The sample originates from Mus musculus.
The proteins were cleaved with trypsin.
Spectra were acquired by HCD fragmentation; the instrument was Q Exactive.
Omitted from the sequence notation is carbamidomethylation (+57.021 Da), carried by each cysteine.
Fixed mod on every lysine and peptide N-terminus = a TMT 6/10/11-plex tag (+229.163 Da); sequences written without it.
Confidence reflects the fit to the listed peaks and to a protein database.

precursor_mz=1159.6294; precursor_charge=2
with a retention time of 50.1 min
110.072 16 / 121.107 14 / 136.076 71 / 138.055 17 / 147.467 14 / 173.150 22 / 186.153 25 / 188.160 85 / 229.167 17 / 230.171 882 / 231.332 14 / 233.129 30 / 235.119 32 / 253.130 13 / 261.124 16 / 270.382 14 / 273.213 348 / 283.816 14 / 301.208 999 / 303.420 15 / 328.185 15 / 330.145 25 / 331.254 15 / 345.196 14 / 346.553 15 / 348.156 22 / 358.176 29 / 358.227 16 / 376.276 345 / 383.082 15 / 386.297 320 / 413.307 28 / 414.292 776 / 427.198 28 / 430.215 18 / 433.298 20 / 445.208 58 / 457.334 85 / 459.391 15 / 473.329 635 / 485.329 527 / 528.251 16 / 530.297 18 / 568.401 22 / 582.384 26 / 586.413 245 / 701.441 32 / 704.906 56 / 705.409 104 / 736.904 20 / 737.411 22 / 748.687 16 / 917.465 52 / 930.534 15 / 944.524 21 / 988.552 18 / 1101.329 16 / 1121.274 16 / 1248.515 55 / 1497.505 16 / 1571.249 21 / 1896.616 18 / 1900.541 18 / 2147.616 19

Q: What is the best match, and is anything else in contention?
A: AIAPPYSLCQTGEDLPK
Estimated probability: 0.99

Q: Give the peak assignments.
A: {"136.076": "imm. Y", "230.171": "cleaved tag", "233.129": "int. PY-CO", "261.124": "int. PY", "273.213": "a1", "301.208": "b1", "330.145": "int. PYS-H2O", "348.156": "int. PYS", "358.176": "int. PPY", "376.276": "y1", "386.297": "a2", "414.292": "b2", "445.208": "int. PPYS", "457.334": "a3", "473.329": "y2", "485.329": "b3", "568.401": "y3-H2O", "582.384": "b4", "586.413": "y3", "701.441": "y4", "917.465": "y14++", "988.552": "y7"}

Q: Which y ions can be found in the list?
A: y1, y2, y3, y4, y7 and y14.